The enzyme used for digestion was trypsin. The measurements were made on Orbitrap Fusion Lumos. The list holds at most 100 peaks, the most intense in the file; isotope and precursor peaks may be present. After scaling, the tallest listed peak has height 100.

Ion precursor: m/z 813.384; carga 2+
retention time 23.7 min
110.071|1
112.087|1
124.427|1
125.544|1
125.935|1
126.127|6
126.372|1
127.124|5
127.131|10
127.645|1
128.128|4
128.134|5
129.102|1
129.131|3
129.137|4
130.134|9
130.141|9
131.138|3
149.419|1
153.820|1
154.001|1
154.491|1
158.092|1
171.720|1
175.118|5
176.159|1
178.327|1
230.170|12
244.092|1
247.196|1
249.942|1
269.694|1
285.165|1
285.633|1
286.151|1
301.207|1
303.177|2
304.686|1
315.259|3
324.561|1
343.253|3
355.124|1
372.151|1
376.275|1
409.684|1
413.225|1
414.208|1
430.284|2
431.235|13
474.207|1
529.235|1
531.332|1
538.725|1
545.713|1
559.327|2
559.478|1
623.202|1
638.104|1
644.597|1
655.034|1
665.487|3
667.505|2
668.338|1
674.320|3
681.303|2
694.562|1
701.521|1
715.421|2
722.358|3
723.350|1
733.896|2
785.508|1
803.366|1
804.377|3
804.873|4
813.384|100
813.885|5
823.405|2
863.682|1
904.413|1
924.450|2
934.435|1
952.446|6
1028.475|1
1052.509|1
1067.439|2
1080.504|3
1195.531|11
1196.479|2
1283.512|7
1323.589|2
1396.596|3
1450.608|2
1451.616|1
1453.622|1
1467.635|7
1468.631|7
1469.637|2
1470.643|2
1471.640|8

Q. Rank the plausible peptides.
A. (tmt)-LSEM(diox)TEQDQQR
ID confidence: probable

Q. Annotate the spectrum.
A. 175.118 is y1, 303.177 is y2, 431.235 is y3, 674.320 is y5, 803.366 is y6, 904.413 is y7, 1067.439 is y8, 1196.479 is y9, 1283.512 is y10, 343.253 is b1, 430.284 is b2, 559.327 is b3, 722.358 is b4, 823.405 is b5, 952.446 is b6, 1080.504 is b7, 1195.531 is b8, 1323.589 is b9, 158.092 is y1-NH3, 285.165 is y2-H2O, 286.151 is y2-NH3, 413.225 is y3-H2O, 414.208 is y3-NH3, 529.235 is y4-NH3, 934.435 is b6-H2O, 315.259 is a1, 531.332 is a3, 924.450 is a6, 1052.509 is a7, 804.377 is parent-H2O++, 804.873 is parent-NH3++, 813.384 is parent++, 244.092 is QD internal, 372.151 is QDQ internal, 112.087 is Imm-R-NH3, 230.170 is whole tag, 126.127 is tag reporter, 127.124 is tag reporter, 127.131 is tag reporter, 128.128 is tag reporter, 128.134 is tag reporter, 129.131 is tag reporter, 129.137 is tag reporter, 130.134 is tag reporter, 130.141 is tag reporter, 131.138 is tag reporter, 813.885 is parent++ M+1

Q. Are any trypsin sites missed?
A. None.

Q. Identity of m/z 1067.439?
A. The ion y8 accounts for m/z 1067.439: the last 8 residues (MTEQDQQR), charge 1+.